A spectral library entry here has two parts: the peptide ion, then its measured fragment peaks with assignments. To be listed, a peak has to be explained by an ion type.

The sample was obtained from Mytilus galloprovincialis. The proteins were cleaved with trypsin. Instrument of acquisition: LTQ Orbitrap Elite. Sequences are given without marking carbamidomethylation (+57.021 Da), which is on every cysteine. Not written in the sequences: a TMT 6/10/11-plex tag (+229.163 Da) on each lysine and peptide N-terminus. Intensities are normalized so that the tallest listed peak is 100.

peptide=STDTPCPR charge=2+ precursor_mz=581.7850
<pre>
* '112.086','9' "immonium R-NH3"
* '158.092','16' "y1-NH3"
* '175.117','44' "y1"
* '230.169','77' "cleaved tag"
* '255.143','70' "y2-NH3"
* '272.170','28' "y2"
* '289.206','8' "a1"
* '317.200','11' "b1"
* '390.253','6' "a2"
* '415.175','11' "y3-NH3"
* '418.247','9' "b2"
* '512.225','19' "y4-NH3"
* '529.251','30' "y4"
* '533.273','100' "b3"
* '606.325','20' "a4"
* '616.309','12' "b4-H2O"
* '630.298','87' "y5"
* '634.319','82' "b4"
* '846.366','8' "y7"
* '863.407','32' "a6"
* '891.396','11' "b6"
</pre>
Estimated confidence: firm, 99%

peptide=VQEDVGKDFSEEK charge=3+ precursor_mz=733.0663
<pre>
* '230.169','100' "cleaved tag"
* '301.242','19' "a1"
* '329.237','16' "b1"
* '376.273','20' "y1"
* '457.295','7' "b2"
* '505.316','6' "y2"
* '558.339','3' "a3"
* '586.336','3' "b3"
* '634.354','4' "y3"
* '665.369','3' "b8++"
* '699.379','2' "y8++"
* '701.363','35' "b4"
* '721.387','8' "y4"
* '772.435','3' "a5"
* '800.425','4' "b5"
* '857.442','2' "b6"
* '868.457','14' "y5"
* '983.472','5' "y6"
</pre>
Estimated confidence: firm, 99%

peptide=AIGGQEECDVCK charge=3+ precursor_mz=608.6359
<pre>
* '102.054','20' "immonium E"
* '133.042','9' "immonium C(cam)"
* '230.169','100' "cleaved tag"
* '273.210','5' "a1"
* '301.206','14' "b1"
* '376.273','27' "y1"
* '386.293','6' "a2"
* '414.290','11' "b2"
* '471.310','10' "b3"
* '528.330','20' "b4"
* '536.303','47' "y2"
* '628.393','13' "a5"
* '635.369','9' "y3"
* '656.388','25' "b5"
* '750.393','6' "y4"
* '757.435','6' "a6"
* '785.429','12' "b6"
* '914.466','8' "b7"
</pre>
Estimated confidence: firm, 99%

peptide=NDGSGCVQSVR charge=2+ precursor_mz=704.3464
<pre>
* '101.071','10' "immonium Q"
* '112.086','5' "immonium R-NH3"
* '133.043','20' "immonium C(cam)"
* '158.092','18' "y1-NH3"
* '175.119','63' "y1"
* '230.170','69' "cleaved tag"
* '257.161','13' "y2-NH3"
* '274.188','13' "y2"
* '297.156','10' "VQS-H2O internal"
* '305.091','6' "SGC internal"
* '315.166','5' "VQS internal"
* '316.218','9' "a1"
* '344.193','8' "y3-NH3"
* '344.213','16' "b1"
* '361.220','14' "y3"
* '459.240','39' "b2"
* '472.250','6' "y4-NH3"
* '489.277','8' "y4"
* '516.261','13' "b3"
* '588.343','7' "y5"
* '603.294','22' "b4"
* '660.315','48' "b5"
* '792.350','42' "a6"
* '803.322','5' "b6-NH3"
* '805.404','13' "y7"
* '820.345','82' "b6"
* '891.420','22' "a7"
* '919.414','30' "b7"
* '931.437','6' "y9-H2O"
* '949.452','100' "y9"
* '1019.474','7' "a8"
* '1047.471','12' "b8"
* '1064.470','12' "y10"
* '1407.678','45' "p"
</pre>
Estimated confidence: firm, 99%